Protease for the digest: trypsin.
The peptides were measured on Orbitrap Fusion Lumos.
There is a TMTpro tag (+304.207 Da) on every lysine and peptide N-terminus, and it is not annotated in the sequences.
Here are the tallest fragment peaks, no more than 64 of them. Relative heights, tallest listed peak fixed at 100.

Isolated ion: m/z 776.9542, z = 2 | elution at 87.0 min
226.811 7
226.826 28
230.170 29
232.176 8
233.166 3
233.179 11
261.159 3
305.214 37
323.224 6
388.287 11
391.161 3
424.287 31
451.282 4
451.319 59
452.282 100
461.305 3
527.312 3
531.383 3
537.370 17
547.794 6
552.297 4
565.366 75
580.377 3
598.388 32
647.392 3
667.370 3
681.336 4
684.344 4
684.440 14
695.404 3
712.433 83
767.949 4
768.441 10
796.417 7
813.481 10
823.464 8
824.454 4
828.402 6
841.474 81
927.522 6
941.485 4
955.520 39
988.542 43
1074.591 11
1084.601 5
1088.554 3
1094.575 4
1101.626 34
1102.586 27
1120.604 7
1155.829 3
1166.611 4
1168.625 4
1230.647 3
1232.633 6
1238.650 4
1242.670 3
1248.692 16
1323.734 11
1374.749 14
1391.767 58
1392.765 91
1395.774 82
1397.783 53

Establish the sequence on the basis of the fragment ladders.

For the precursor at m/z 776.9542 in charge state 2+, the neutral mass is 1551.894 Da.

y ladder (C-terminus first), start = water + proton (19.018):
y1 451.319: +432.301 = K(+304.21)
y2 598.388: +147.069 = F
y? 988.542: +390.154 = an open gap
y? 1101.626: +113.084 = L/I
From the end of the y ladder to the whole peptide (MH+): 451.28 = F with the terminal +304.21

b ladder (N-terminus first), start = proton (1.007):
b1 452.282: +451.275 = F with the terminal +304.21
b2 565.366: +113.084 = L/I
b3 712.433: +147.067 = F
b4 841.474: +129.041 = E
b5 955.520: +114.046 = N
b6 1102.586: +147.066 = F
Step from the final b ion to the whole peptide (MH+ - H2O): 432.30 = K(+304.21)

With a calculated mass of 1551.895 Da, FLFENFK is the matched peptide. Caveat: nothing in these steps tells L from I.

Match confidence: 99%
Fragment assignments: 233.17 is internal LF-CO; 261.16 is internal LF; 305.21 is cleaved tag; 391.16 is internal FEN; 424.29 is a(1); 451.32 is y(1); 452.28 is b(1); 537.37 is a(2); 565.37 is b(2); 580.38 is y(2)-H2O; 598.39 is y(2); 684.44 is a(3); 695.40 is y(3)-NH3; 712.43 is b(3); 767.95 is parent-H2O 2+; 768.44 is parent-NH3 2+; 813.48 is a(4); 823.46 is b(4)-H2O; 824.45 is y(4)-NH3; 841.47 is b(4); 927.52 is a(5); 955.52 is b(5); 988.54 is y(5); 1074.59 is a(6); 1084.60 is y(6)-NH3; 1101.63 is y(6); 1102.59 is b(6)